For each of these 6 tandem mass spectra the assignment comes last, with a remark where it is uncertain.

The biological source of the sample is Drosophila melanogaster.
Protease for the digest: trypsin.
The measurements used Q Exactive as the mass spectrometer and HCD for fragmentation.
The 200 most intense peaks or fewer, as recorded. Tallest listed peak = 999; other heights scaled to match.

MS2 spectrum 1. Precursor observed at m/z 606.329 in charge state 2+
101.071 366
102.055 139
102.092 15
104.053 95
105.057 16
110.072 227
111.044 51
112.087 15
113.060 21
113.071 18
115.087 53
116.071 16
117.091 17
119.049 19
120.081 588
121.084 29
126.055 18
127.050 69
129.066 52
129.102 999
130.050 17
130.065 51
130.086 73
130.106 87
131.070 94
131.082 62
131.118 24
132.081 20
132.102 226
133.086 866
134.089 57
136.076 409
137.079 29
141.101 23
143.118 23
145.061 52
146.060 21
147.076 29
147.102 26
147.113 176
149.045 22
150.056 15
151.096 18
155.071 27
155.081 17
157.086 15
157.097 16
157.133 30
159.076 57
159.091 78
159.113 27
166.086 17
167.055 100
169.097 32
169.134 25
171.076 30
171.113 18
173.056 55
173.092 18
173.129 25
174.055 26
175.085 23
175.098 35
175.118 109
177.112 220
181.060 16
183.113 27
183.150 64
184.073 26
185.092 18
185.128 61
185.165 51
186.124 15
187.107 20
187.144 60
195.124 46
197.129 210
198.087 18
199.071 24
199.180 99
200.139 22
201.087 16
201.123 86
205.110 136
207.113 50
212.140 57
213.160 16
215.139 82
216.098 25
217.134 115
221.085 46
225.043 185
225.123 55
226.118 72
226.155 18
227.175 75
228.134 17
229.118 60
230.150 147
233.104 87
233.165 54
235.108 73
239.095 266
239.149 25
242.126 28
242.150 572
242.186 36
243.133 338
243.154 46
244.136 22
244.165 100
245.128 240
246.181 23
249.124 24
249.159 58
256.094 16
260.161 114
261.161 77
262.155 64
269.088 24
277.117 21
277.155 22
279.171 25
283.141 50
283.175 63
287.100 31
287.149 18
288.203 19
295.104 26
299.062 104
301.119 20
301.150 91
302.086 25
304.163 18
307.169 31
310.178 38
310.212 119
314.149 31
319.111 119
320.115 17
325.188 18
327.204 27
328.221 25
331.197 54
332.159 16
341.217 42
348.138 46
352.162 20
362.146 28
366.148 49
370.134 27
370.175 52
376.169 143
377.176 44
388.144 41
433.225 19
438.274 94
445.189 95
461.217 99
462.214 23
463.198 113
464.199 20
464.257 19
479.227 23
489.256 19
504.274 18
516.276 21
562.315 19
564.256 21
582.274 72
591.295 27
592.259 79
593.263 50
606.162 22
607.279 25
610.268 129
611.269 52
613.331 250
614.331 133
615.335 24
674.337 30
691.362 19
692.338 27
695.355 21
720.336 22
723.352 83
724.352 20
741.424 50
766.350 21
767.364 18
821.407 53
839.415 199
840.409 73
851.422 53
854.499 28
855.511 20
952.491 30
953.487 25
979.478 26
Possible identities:
1. TKPFMSFIQL, likely
Precursor neutral mass: 1210.643 Da
Fragment ions:
120.081: immonium F
242.150: y2-18
101.071: immonium Q
243.133: y2-17
132.102: y1
839.415: b7
230.150: b2
260.161: y2
104.053: immonium M
212.140: b2-18
821.407: b7-18
243.154: y2-18 iso1
310.178: b3-17
674.337: b6-18
952.491: b8
121.084: immonium F iso1
327.204: b3
953.487: b8 iso1
244.136: y2-17 iso1
105.057: immonium M iso1

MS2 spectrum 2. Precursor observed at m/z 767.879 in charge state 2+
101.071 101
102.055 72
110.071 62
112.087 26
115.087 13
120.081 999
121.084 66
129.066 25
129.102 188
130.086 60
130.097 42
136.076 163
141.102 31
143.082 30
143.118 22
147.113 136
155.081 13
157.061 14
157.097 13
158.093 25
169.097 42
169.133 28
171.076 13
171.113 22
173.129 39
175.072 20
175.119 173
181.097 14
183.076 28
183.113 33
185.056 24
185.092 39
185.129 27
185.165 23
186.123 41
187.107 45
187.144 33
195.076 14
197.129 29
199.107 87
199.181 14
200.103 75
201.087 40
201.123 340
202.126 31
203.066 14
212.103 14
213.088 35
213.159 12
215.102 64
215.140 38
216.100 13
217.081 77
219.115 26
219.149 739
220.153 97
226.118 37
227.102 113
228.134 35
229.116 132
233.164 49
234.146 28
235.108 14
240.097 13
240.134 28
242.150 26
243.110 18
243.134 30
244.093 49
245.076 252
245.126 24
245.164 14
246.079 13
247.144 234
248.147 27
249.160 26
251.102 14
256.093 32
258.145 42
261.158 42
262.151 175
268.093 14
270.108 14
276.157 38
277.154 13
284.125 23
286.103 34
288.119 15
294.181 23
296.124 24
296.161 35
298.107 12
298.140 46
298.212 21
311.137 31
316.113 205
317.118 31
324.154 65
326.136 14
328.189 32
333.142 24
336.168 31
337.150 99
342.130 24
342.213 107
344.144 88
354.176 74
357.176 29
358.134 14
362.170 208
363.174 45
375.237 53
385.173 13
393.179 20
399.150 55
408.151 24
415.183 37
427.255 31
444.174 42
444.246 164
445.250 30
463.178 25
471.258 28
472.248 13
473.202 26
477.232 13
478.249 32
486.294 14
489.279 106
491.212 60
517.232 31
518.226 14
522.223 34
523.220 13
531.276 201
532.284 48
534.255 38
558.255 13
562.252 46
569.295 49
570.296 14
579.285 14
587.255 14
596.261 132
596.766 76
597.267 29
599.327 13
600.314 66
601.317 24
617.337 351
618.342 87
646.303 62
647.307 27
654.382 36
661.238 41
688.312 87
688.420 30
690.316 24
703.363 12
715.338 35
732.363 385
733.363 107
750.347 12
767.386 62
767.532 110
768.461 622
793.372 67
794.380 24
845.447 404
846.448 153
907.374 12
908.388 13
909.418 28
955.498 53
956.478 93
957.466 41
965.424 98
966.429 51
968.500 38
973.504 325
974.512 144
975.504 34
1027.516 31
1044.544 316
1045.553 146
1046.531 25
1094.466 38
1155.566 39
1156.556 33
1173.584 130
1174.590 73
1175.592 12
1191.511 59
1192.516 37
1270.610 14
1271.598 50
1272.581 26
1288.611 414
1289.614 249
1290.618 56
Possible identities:
1. FVDEAQLDQNISR, confident
Precursor neutral mass: 1533.743 Da
Fragment ions:
120.081: immonium F
219.149: a2
1288.611: y11
845.447: y7
732.363: y6
617.337: y5
201.123: int. IS
973.504: y8
1044.544: y9
245.076: int. DE
1289.614: y11 iso1
247.144: b2
362.170: b3
316.113: int. DEA
262.151: y2
175.119: y1
846.448: y7 iso1
1045.553: y9 iso1
974.512: y8 iso1
229.116: int. LD
1173.584: y10
733.363: y6 iso1
489.279: y4
101.071: immonium Q
220.153: a2 iso1
956.478: y8-17
344.144: int. VDE
618.342: y5 iso1
217.081: int. DE-28
200.103: int. AQ
1174.590: y10 iso1
102.055: immonium E
600.314: y5-17
121.084: immonium F iso1
215.102: int. VD
491.212: b4
1290.618: y11 iso2
375.237: y3
955.498: y8-18
244.093: int. DQ
562.252: b5
363.174: b3 iso1
187.107: int. VD-28
444.174: int. DEAQ
201.087: int. EA
1155.566: y10-18
173.129: int. IS-28
534.255: a5
415.183: int. VDEA
228.134: int. NI
715.338: y6-17
183.113: int. IS-18
478.249: y8-18^2+
202.126: int. IS iso1
1027.516: y9-17
317.118: int. DEA iso1
357.176: int. QLD
183.076: int. EA-18
248.147: b2 iso1
473.202: b4-18
112.087: immonium R-17
242.150: int. QL
158.093: y1-17
245.126: y2-17
601.317: y5-17 iso1
690.316: b6
243.110: int. QN
1270.610: y11-18
326.136: int. VDE-18
358.134: int. DQN
599.327: y5-18
472.248: y4-17
246.079: int. DE iso1
216.100: int. DQ-28
1175.592: y10 iso2

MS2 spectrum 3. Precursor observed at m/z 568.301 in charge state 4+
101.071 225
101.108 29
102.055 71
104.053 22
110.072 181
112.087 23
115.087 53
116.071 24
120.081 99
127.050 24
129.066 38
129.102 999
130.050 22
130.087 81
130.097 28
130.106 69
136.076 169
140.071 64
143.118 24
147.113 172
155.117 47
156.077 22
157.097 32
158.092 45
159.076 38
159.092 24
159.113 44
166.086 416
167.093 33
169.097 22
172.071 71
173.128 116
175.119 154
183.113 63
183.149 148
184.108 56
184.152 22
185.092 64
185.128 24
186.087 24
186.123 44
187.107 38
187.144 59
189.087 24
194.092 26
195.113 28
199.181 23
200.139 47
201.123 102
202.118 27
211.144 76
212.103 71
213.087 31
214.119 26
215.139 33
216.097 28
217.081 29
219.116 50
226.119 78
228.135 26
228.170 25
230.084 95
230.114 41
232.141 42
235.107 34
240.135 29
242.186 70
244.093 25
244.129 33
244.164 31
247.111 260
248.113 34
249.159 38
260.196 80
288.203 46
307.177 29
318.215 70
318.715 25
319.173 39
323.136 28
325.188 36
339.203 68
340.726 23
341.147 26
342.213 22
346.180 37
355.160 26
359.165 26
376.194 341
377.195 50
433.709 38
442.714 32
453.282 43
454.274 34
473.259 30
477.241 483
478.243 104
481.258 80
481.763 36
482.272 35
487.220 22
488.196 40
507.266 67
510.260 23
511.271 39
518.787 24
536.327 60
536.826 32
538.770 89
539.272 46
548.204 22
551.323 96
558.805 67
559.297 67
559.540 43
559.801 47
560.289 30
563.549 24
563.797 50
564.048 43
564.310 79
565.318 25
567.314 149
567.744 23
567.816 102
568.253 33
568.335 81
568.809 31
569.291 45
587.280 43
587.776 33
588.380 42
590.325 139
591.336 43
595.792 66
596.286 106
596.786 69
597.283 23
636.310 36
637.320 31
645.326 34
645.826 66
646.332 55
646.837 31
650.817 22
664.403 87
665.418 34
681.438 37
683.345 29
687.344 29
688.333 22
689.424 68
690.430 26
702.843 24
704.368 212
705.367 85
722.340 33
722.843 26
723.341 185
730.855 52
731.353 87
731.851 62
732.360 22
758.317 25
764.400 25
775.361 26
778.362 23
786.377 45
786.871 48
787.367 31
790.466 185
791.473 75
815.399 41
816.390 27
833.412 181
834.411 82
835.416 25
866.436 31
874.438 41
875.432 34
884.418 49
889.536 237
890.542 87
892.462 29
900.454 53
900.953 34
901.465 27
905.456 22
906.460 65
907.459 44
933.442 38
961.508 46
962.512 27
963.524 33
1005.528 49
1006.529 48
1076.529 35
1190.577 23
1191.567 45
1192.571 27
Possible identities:
1. QTLKPLQGNVN(+0.98)DKENLTGSGR, likely
2. QTLKPLQGN(+0.98)VNDKENLTGSGR, unlikely
Too few site-determining ions to place the modification firmly.
Precursor neutral mass: 2269.175 Da
Fragment ions (best match):
477.241: y5
376.194: y4
101.071: a1
704.368: y7
833.412: y8
175.119: y1
590.325: y6
596.286: y11^2+
478.243: y5 iso1
551.323: b5-17
538.770: y10^2+
664.403: b6-17
731.353: y14^2+
705.367: y7 iso1
834.411: y8 iso1
481.258: y9^2+
102.055: immonium E
212.103: b2-18
596.786: y11^2+ iso1
339.203: int. PLQ
645.826: y12^2+
731.851: y14^2+ iso1
646.332: y12^2+ iso1
900.454: y17^2+
377.195: y4 iso1
563.797: parent-18^4+
786.871: y15-17^2+
961.508: y9
539.272: y10^2+ iso1
158.092: y1-17
1191.567: y11
786.377: y15-18^2+
587.280: y11-18^2+
564.048: parent-17^4+
453.282: b4-18
232.141: y2
230.114: b2
815.399: y8-18
488.196: int. N(+0.98)DKE
319.173: y3
681.438: b6
325.188: b3-18
481.763: y9^2+ iso1
482.272: b9-17^2+
1076.529: y10
900.953: y17^2+ iso1
722.340: y14-18^2+
963.524: b9-17
587.776: y11-18^2+ iso1
787.367: y15-17^2+ iso1
213.087: b2-17
646.837: y12^2+ iso2
101.108: immonium K
687.344: y7-17
1192.571: y11 iso1
202.118: a2
816.390: y8-17
962.512: y9 iso1
359.165: y4-17
722.843: y14-18^2+ iso1
835.416: y8 iso2
702.843: y13^2+
112.087: immonium R-17
597.283: y11^2+ iso2

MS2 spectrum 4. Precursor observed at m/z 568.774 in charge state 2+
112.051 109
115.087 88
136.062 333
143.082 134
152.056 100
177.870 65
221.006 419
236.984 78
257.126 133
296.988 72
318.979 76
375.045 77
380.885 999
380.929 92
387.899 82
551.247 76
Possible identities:
1. AANLTNDAAM(+15.99)K isolated at M+1, likely
Precursor neutral mass: 1135.533 Da (M+1 peak)
Fragment ions:
143.082: b2
257.126: b3
115.087: a2
551.247: y5

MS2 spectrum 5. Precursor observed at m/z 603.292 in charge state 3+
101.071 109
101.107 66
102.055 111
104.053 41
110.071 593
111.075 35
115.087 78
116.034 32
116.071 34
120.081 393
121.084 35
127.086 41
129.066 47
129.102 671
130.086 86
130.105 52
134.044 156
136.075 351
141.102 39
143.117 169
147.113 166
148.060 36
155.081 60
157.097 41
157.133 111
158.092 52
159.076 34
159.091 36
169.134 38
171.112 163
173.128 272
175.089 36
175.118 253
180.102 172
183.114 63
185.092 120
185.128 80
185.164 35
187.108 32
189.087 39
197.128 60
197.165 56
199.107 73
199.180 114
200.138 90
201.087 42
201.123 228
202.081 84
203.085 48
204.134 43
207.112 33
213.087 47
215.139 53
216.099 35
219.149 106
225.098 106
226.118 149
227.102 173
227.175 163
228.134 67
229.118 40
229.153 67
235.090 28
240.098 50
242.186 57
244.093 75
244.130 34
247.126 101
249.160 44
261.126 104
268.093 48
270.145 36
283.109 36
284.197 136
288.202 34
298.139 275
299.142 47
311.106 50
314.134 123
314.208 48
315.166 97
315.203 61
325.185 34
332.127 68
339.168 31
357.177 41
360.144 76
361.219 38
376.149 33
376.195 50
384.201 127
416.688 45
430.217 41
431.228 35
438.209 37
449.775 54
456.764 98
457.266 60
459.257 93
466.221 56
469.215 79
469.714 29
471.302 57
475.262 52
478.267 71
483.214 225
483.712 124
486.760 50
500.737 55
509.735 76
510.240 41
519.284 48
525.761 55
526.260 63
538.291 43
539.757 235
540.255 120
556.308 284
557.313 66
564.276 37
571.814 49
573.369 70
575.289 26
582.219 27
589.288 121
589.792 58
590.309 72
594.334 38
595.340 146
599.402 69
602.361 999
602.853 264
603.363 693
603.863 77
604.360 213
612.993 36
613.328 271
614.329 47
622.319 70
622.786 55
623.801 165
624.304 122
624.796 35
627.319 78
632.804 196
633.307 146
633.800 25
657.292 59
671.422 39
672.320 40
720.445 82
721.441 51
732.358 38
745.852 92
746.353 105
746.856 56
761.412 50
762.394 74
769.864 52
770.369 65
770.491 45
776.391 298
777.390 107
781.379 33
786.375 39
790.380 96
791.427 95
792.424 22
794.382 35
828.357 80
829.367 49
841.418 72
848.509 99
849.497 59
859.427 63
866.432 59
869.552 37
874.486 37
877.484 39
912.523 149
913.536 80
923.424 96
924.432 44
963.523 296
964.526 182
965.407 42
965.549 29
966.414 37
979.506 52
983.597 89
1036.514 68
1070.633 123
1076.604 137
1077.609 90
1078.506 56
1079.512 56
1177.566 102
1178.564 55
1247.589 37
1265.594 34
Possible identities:
1. FVHSDNQHLVSPEALD, confident
Precursor neutral mass: 1806.854 Da
Fragment ions:
110.071: immonium H
120.081: immonium F
298.139: int. PEA
539.757: b9^2+
483.214: b8^2+
632.804: b11^2+
623.801: b11-18^2+
134.044: y1
633.307: b11^2+ iso1
384.201: b3
483.712: b8^2+ iso1
314.134: int. SPE
624.304: b11-18^2+ iso1
589.288: b10^2+
540.255: b9^2+ iso1
102.055: immonium E
101.071: immonium Q
219.149: a2
746.353: b13^2+ iso1
1177.566: b10
247.126: y2
745.852: b13^2+
828.357: b7
589.792: b10^2+ iso1
746.856: b13^2+ iso2
1079.512: b9 iso1
1078.506: b9
1178.564: b10 iso1
829.367: b7 iso1
299.142: int. PEA iso1
965.407: b8
672.320: b12-18^2+
229.118: y2-18
966.414: b8 iso1
1247.589: b11-17
111.075: immonium H iso1
121.084: immonium F iso1
781.379: b14^2+
116.034: y1-18

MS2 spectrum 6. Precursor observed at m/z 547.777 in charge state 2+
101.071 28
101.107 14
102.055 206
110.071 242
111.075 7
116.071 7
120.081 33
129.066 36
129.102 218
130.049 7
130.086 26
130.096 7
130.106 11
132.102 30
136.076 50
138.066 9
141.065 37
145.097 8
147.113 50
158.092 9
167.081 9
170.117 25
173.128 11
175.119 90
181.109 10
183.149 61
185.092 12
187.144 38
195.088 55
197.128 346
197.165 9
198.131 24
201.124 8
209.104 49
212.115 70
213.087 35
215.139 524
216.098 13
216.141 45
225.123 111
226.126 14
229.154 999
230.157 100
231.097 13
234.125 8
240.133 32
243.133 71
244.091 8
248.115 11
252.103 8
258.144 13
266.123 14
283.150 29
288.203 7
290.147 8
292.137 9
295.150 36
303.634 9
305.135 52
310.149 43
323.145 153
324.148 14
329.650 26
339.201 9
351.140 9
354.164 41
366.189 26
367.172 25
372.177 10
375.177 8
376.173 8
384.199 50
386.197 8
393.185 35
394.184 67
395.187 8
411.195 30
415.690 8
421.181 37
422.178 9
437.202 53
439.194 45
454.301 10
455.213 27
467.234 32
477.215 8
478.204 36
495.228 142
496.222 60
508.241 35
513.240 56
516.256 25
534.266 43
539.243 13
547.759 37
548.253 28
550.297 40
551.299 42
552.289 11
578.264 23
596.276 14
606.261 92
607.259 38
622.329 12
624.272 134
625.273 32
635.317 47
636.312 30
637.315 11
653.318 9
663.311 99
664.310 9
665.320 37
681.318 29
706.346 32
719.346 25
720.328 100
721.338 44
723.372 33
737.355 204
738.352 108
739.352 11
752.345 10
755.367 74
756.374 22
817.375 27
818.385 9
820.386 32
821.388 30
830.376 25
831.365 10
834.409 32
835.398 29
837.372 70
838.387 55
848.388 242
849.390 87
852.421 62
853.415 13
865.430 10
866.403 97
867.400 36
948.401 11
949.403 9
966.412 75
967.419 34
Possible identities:
1. ELETAHGQPL, confident
Precursor neutral mass: 1093.539 Da
Fragment ions:
229.154: y2
215.139: a2
110.071: immonium H
848.388: b8-18
102.055: a1
323.145: int. HGQ
225.123: b2-18
230.157: y2 iso1
720.328: b7-18
663.311: b6-18
866.403: b8
849.390: b8-18 iso1
243.133: b2
394.184: int. AHGQ
852.421: y8
195.088: int. HG
209.104: int. AH
216.141: a2 iso1
439.194: int. ETAH
721.338: b7-18 iso1
310.149: int. TAH
534.266: y5-17
354.164: b3-18
867.400: b8 iso1
213.087: int. ET-18
723.372: y7
834.409: y8-18
706.346: y7-17
132.102: y1
835.398: y8-17
681.318: b6
101.071: immonium Q
455.213: b4-18
367.172: int. TAHG
266.123: int. AHG
324.148: int. HGQ iso1
226.126: b2-18 iso1
231.097: int. ET
622.329: y6
181.109: int. AH-28
372.177: b3
664.310: b6-18 iso1
339.201: y3-18
292.137: int. TAH-18
395.187: int. AHGQ iso1
111.075: immonium H iso1